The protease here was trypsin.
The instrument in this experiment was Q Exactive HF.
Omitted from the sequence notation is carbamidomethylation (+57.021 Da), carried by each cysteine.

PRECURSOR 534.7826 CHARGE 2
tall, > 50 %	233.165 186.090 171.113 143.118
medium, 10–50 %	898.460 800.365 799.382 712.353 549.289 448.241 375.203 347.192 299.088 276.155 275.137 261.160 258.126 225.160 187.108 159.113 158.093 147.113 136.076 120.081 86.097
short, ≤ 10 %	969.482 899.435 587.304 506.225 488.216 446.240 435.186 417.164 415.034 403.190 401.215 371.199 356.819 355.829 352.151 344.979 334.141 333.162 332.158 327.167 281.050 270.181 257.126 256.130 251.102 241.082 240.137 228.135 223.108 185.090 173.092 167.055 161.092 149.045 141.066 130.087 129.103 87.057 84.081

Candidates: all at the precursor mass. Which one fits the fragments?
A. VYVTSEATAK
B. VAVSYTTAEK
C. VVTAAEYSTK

Answer B: VAVSYTTAEK. b and y ions with a match: 2 for A, 11 for B and 2 for C.

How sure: secure
Peaks accounted for: 147.113 (y1) | 276.155 (y2) | 347.192 (y3) | 448.241 (y4) | 549.289 (y5) | 712.353 (y6) | 799.382 (y7) | 898.460 (y8) | 969.482 (y9) | 171.113 (b2) | 270.181 (b3) | 129.103 (y1-H2O) | 130.087 (y1-NH3) | 143.118 (a2) | 334.141 (internal-SYT-H2O) | 352.151 (internal-SYT) | 84.081 (imm(K-NH3)) | 136.076 (imm(Y))